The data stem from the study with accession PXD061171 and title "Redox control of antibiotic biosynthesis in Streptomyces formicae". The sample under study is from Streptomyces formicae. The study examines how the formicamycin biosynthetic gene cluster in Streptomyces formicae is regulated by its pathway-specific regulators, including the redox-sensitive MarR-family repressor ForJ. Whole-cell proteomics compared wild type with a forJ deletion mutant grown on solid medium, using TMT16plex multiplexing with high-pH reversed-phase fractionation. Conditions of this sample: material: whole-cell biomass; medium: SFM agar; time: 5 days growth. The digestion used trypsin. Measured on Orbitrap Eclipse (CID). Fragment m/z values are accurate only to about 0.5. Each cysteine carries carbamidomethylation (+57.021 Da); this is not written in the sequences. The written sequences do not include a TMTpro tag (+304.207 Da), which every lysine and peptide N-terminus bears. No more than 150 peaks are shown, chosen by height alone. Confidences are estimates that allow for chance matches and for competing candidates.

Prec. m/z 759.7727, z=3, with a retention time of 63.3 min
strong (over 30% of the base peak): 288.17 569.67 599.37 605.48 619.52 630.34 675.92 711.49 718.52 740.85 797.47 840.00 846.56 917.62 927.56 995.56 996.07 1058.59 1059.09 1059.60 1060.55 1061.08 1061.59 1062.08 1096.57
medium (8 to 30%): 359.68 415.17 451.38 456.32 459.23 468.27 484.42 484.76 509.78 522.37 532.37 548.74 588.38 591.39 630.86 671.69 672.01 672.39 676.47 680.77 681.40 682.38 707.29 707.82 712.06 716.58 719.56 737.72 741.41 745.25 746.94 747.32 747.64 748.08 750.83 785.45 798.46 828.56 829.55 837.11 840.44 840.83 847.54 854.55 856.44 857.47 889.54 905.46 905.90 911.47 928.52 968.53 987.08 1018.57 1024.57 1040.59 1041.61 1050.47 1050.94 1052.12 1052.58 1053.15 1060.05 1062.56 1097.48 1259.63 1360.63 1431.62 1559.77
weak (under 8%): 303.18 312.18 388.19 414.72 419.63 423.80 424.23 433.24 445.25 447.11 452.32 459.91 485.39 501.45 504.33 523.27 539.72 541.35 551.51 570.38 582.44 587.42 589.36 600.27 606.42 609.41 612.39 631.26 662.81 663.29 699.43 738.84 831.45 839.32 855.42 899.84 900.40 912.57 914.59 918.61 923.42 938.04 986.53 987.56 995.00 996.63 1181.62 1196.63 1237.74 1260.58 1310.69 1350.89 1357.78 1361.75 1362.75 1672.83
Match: KTENGVIAAGEPVDLR - 99%
Elemental formula: C87[13C]14H171N23[15N]4O31 | Calculated monoisotopic mass: 2276.2985 Da | Precursor mass error: -1.0 ppm | Matched intensity: 24% | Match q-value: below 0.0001
Fragment assignments: 995.56 is b_14++, 619.52 is b_6++, 711.49 is b_8++, 840.00 is b_11++, 675.92 is b_7++, 288.17 is y_2+, 927.56 is y_9+, 599.37 is y_5+, 1040.59 is y_10+, 856.44 is y_8+, 785.45 is y_7+, 746.94 is b_9++, 1052.58 is b_15++, 928.52 is y_9+ isotope, 1041.61 is y_10+ isotope, 484.42 is b_3++ or y_4-H2O+, 857.47 is y_8+ isotope, 541.35 is b_4++, 938.04 is b_13++, 1237.74 is b_6+, 600.27 is y_5+ isotope, 1350.89 is b_7+, 1310.69 is y_13+, 1196.63 is y_12+, 582.44 is y_5-NH3+